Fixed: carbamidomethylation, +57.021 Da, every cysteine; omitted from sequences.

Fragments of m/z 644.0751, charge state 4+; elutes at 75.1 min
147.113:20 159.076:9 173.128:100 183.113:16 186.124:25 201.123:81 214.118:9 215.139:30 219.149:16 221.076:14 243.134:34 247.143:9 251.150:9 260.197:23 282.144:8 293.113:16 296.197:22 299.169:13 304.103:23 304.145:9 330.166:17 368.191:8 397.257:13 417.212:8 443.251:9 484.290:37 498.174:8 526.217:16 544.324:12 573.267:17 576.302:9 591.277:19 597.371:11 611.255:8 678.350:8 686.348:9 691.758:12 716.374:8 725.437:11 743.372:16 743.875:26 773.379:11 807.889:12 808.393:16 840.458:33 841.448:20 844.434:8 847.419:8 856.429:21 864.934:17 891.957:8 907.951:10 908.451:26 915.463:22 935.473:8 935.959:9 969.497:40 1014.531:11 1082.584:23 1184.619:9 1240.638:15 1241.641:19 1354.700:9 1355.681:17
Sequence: QGLYELSAGNFELHVAQGDHFIK
Probability correct: 98%
PTMs: none
Explained intensity: 22%
Bonds covered: 13 of 22
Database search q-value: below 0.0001
Protein: Thioredoxin domain-containing protein 5 (TXNDC5, A0A3Q1LUG9)
Protein positions: 194-216
Organism: Bos taurus
Precursor neutral mass: 2572.271 Da
Order taken from the database: Q1-L3, Y4-E5, G9-L13, G18-D19, H20-F21
Assignments:
147.113 20 y1
159.076 9 ?
173.128 100 ?
183.113 16 ?
186.124 25 ?
201.123 81 ?
214.118 9 ?
215.139 30 ?
219.149 16 ?
221.076 14 ?
243.134 34 ?
247.143 9 ?
251.150 9 ?
260.197 23 y2
282.144 8 y7 3+
293.113 16 ?
296.197 22 ?
299.169 13 b3
304.103 23 ?
304.145 9 ?
330.166 17 int(ELS)
368.191 8 ?
397.257 13 ?
417.212 8 ?
443.251 9 ?
484.290 37 ?
498.174 8 ?
526.217 16 ?
544.324 12 y4
573.267 17 b5-H2O
576.302 9 y10 2+
591.277 19 b5
597.371 11 ?
611.255 8 ?
678.350 8 ?
686.348 9 b6-H2O
691.758 12 ?
716.374 8 y6
725.437 11 ?
743.372 16 ?
743.875 26 ?
773.379 11 b7-H2O
807.889 12 ?
808.393 16 ?
840.458 33 ?
841.448 20 ?
844.434 8 y7
847.419 8 y15-H2O 2+
856.429 21 y15 2+
864.934 17 ?
891.957 8 y16 2+
907.951 10 ?
908.451 26 ?
915.463 22 y8
935.473 8 y17 2+
935.959 9 ?
969.497 40 ?
1014.531 11 y9
1082.584 23 ?
1184.619 9 ?
1240.638 15 ?
1241.641 19 ?
1354.700 9 ?
1355.681 17 ?

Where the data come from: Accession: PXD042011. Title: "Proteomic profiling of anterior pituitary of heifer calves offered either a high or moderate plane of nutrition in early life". Organism(s): Bos taurus. Sample conditions: material: anterior pituitary; time: 21 weeks of age. The sample was digested using trypsin. Recorded with HCD fragmentation (instrument: Q Exactive HF).